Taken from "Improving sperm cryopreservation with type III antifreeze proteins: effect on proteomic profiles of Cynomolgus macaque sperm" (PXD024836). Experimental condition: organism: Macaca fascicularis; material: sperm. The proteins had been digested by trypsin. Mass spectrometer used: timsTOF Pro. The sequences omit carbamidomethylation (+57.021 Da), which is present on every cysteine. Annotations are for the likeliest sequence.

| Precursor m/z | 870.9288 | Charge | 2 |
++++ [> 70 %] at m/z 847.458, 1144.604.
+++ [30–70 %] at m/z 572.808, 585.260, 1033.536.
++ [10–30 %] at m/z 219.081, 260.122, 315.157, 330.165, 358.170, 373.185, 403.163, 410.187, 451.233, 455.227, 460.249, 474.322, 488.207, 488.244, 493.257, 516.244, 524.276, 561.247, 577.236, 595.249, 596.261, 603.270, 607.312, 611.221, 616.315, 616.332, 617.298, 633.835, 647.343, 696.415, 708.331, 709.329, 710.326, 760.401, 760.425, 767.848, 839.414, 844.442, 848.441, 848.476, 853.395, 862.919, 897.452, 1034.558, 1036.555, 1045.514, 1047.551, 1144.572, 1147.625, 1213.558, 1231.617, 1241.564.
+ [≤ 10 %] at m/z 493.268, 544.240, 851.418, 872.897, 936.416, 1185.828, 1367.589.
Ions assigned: b2 at 219.08, b6-H2O at 577.24, b6 at 595.25, y5 at 647.34, b7 at 708.33, y6 at 760.43, y7 at 847.46, y8 at 1033.54
Match: MSATGFLWSLQQFPK [75%]
Observed mass: 1739.843 Da